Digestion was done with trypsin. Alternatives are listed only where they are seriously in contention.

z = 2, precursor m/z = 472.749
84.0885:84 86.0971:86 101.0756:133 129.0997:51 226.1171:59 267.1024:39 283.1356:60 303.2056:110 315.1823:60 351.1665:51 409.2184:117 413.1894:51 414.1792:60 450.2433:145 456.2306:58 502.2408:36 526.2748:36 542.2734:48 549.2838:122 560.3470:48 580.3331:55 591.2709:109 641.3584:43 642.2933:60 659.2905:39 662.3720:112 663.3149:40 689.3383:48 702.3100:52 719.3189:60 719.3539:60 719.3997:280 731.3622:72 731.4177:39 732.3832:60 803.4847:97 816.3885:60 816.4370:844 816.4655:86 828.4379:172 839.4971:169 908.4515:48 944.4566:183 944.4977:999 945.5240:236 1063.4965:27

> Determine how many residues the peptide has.
It contains 8 residues.

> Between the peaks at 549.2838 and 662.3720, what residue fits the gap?
Here the gap is 113.0882, a match for leucine or isoleucine (L/I) with its residue mass of 113.0841.

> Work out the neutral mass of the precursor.
By the relation M = (m/z − 1.00728) × 2, M is 943.483 Da.

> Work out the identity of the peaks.
549.2838 -> y4 | 662.3720 -> y5 +I | 719.3997 -> y6 +G | 816.4370 -> y7 +P | 226.1171 -> b2 +[Carbamidomethyl]-AP | 283.1356 -> b3 +G | 642.2933 -> b6 +IMD | 944.4977 -> prec | 86.0971 -> Imm-L/I

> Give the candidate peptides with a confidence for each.
[Carbamidomethyl]-APGIMDRK [0.85]

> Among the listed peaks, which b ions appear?
b2, b3 and b6.

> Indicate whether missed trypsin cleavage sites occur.
Number missed: 1, directly after R7.

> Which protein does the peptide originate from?
ATP synthase subunit alpha (atpA, P55987, Helicobacter pylori), residues 134 to 141.

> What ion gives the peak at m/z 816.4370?
m/z 816.4370 is identified as y7, representing the last 7 residues (PGIMDRK), charge 1+.